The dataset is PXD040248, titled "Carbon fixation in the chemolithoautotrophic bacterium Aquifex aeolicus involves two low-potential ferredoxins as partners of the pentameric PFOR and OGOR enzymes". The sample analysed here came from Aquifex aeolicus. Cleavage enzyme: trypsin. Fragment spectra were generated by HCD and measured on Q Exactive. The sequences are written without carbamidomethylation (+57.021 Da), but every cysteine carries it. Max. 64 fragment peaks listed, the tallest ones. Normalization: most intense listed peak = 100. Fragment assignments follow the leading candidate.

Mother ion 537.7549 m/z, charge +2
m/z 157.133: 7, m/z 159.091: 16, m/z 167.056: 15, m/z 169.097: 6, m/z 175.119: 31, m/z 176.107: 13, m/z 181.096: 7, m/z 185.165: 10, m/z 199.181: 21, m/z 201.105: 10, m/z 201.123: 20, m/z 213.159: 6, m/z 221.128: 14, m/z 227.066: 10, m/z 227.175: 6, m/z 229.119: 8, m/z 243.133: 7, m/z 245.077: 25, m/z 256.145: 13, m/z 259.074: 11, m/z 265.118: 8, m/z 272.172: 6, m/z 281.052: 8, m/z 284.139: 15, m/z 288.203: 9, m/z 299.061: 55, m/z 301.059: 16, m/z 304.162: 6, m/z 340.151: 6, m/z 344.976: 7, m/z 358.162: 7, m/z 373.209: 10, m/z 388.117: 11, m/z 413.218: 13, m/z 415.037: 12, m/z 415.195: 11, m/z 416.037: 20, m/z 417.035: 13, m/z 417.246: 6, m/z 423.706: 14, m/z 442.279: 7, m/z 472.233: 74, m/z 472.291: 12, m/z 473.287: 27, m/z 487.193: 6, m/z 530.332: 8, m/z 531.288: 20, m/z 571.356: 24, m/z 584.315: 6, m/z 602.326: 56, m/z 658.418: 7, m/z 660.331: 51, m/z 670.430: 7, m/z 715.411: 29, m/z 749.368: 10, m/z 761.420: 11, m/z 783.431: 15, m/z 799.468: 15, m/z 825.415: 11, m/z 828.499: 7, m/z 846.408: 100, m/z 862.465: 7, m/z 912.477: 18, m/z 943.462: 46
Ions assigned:
175.119	y1 +R
304.162	y2 +E
417.246	y3 +I
531.288	y4 +N
660.331	y5 +E
846.408	y6 +W
423.706	y6^2
943.462	y7 +P
472.233	y7^2
415.195	y6-17^2
201.105	a2
159.091	W immonium
Suggested sequence: MPWENIER
Estimated confidence: near certain
Other contenders: -
PTMs: none | Molecular formula: C47H71N13O14S | Monoisotopic mass: 1073.4964 Da | Share of listed intensity explained: 36% | Cleavages seen: 7 of 7 | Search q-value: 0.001 | Taxon: Aquifex aeolicus | Specificity: one end was not made by the enzyme